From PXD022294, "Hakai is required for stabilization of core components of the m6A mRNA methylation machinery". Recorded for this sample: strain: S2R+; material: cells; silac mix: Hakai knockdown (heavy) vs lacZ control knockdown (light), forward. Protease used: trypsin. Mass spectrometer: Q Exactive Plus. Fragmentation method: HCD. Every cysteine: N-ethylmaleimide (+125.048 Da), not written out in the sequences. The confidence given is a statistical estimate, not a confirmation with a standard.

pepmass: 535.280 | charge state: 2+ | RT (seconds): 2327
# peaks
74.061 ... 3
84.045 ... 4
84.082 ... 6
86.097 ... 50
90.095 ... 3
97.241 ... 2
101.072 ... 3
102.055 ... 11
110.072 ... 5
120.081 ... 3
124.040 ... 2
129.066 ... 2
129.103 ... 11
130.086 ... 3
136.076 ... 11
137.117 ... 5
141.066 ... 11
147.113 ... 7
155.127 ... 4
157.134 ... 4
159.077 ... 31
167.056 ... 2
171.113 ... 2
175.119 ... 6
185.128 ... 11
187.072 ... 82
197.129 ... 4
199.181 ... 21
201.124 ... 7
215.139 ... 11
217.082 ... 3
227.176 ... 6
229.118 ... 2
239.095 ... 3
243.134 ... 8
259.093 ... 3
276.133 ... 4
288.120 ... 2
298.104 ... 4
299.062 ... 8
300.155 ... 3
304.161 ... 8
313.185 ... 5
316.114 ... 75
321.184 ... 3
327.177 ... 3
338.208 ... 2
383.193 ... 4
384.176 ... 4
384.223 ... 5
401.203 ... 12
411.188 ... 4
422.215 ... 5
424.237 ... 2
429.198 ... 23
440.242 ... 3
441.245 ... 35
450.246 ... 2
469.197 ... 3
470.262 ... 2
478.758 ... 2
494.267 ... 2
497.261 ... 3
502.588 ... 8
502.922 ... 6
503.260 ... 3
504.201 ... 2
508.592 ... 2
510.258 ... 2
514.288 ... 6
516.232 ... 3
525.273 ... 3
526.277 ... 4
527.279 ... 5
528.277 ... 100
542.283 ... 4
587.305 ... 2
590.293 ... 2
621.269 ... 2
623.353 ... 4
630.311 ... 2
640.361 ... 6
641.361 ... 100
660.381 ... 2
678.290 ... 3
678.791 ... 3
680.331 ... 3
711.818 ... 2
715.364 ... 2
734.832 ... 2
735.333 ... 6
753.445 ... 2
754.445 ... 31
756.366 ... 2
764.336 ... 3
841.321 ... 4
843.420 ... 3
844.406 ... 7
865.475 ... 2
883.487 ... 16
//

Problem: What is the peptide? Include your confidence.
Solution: GEEILSGAQR[Label:13C(6)15N(4)], secure

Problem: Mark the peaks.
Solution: y1 +R[Label:13C(6)15N(4)] at 185.128, y2 +Q at 313.185, y3 +A at 384.223, y4 +G at 441.245, y5 +S at 528.277, y6 +L at 641.361, y6^2+ at 321.184, y7 +I at 754.445, y8 +E at 883.487, b2 +GE at 187.072, b3 +E at 316.114, b4 +I at 429.198, b5 +L at 542.283, y6-H2O at 623.353, y8-H2O at 865.475, b3-H2O at 298.104, b4-H2O at 411.188, a2 at 159.077, a3 at 288.120, a4 at 401.203, a5 at 514.288, prec-H2O^2+ at 526.277, internal GA at 129.066, internal IL-CO at 199.181, internal LS at 201.124, internal EI-CO at 215.139, internal IL at 227.176, internal EI at 243.134, internal EE at 259.093, Imm-E-H2O at 84.045, Imm-L/I at 86.097, Imm-Q at 101.072, Imm-E at 102.055

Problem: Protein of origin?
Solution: Aspartate--tRNA ligase, cytoplasmic (AspRS, Q9XYM1), residues 452 to 461.

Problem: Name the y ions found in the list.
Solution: y1, y2, y3, y4, y5, y6, y7 and y8.

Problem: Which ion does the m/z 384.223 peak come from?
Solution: m/z 384.223: y3, the last 3 residues (AQR), charge 1+.

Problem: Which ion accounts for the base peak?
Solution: mz=528.277; ion=y5; description=the last 5 residues (SGAQR), charge 1+